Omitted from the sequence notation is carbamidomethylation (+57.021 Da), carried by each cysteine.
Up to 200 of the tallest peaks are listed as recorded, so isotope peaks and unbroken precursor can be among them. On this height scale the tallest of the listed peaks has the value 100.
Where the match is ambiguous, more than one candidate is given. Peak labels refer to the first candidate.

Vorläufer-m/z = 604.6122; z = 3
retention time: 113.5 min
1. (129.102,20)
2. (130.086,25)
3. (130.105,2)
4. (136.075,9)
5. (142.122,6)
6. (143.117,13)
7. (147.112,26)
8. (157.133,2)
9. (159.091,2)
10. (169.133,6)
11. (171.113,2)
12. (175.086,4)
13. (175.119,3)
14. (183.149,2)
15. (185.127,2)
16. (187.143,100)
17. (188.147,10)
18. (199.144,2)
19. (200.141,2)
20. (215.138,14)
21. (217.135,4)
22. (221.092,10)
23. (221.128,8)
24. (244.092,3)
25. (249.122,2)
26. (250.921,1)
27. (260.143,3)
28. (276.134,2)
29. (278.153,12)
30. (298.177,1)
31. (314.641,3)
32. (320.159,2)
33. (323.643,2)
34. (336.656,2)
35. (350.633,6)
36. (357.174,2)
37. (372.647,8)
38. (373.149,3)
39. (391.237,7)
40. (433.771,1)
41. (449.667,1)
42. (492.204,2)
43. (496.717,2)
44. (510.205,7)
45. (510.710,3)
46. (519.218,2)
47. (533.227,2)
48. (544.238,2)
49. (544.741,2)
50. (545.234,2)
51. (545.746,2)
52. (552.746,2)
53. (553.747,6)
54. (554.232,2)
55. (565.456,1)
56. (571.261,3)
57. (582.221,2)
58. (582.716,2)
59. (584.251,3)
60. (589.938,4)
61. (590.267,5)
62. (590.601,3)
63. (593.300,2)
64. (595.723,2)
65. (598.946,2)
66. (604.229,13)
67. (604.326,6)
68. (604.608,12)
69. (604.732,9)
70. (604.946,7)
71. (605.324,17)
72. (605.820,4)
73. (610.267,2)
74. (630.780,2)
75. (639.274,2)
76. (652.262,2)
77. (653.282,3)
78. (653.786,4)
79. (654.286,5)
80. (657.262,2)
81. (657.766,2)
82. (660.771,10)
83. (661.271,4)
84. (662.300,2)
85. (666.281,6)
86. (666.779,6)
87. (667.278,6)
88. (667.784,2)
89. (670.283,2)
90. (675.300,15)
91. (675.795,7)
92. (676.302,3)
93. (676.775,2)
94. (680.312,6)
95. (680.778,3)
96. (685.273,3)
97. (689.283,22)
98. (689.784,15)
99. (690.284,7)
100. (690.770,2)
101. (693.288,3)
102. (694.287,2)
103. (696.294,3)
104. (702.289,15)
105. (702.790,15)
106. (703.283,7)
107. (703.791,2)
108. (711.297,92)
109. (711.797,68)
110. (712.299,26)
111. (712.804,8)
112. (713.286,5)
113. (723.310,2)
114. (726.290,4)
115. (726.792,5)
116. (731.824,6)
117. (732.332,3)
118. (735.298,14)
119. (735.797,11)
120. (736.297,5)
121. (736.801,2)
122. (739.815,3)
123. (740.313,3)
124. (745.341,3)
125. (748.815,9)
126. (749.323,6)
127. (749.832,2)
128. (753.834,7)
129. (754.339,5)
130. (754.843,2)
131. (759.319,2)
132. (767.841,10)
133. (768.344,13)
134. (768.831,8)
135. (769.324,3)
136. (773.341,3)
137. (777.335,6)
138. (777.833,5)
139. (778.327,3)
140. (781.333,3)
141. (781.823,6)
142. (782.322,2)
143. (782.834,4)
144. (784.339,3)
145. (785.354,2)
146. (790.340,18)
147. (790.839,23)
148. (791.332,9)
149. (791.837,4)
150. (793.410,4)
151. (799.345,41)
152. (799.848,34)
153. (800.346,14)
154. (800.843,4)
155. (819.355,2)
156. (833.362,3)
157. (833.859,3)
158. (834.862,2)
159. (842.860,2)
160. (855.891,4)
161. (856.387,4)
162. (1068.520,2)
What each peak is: 147.112 -> y1, 278.153 -> y2, 391.237 -> y3, 593.300 -> y5, 793.410 -> y7, 748.815 -> y12^2+, 799.345 -> y13^2+, 855.891 -> y14^2+, 215.138 -> b2, 129.102 -> y1-18, 130.086 -> y1-17, 260.143 -> y2-18, 666.281 -> y11-18^2+, 666.779 -> y11-17^2+, 739.815 -> y12-18^2+, 740.313 -> y12-17^2+, 790.340 -> y13-18^2+, 790.839 -> y13-17^2+, 298.177 -> b3-18, 187.143 -> a2, 604.608 -> parent^3+, 221.128 -> internal-TF-28, 249.122 -> internal-TF, 276.134 -> internal-FQ, 130.105 -> y1-18 iso1, 188.147 -> a2 iso1, 604.946 -> parent^3+ iso1, 667.278 -> y11-17^2+ iso1, 667.784 -> y11-17^2+ iso2, 749.323 -> y12^2+ iso1, 799.848 -> y13^2+ iso1, 800.346 -> y13^2+ iso2, 800.843 -> y13^2+ iso3, 856.387 -> y14^2+ iso1
Possible peptides:
* TITFQDFQLSSDLMK, carrying a calcium ion in place of two protons (+37.947 Da) at an undetermined site: strong, 90%
Protein: DEAD-box ATP-dependent RNA helicase CshA (cshA, A0ABM5M4I0)
Location: 2-16
Taxon: Bacillus atrophaeus
Measured neutral mass: 1810.815 Da

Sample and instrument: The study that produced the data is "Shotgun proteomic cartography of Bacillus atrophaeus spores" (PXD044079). Organism: Bacillus atrophaeus ATCC 9372. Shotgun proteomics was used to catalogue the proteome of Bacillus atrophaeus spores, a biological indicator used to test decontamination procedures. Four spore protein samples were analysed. Sample conditions: strain: ATCC 9372; material: spores; extract: SDS-PAGE single band, trypsin digest. The protease here was trypsin. Spectra were acquired on Q Exactive HF.